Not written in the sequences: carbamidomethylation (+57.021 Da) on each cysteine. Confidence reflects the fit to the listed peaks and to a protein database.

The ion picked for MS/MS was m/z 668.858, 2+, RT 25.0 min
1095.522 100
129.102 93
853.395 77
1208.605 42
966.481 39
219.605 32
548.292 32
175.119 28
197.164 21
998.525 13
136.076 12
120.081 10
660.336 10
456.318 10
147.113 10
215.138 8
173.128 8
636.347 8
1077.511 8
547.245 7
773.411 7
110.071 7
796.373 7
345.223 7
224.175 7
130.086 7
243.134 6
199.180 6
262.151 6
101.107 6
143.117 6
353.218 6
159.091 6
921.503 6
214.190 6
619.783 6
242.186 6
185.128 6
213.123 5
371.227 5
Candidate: KIEIGCYQGLR (prob. 0.99)
Elemental formula: C58H97N17O17S | Explained intensity: 56% | Backbone bonds with an ion: 8 of 10 | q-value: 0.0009 | Neutral mass: 1335.701 Da
Fragment ions: y9 = 1095.522, y7 = 853.395, y10 = 1208.605, y8 = 966.481, y1 = 175.119, imm(Y) = 136.076, p-17^2+ = 660.336, IE-28 internal = 215.138, y5 = 636.347, y9-18 = 1077.511, y6 = 796.373, y3 = 345.223, b2-18 = 224.175, IE internal = 243.134, a1 = 101.107, b3-18 = 353.218, a2 = 214.190, b2 = 242.186, b3 = 371.227

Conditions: The sample: organism: Homo sapiens; material: ancient dental calculus; protein fraction: insoluble (GuHCl). The protease here was trypsin.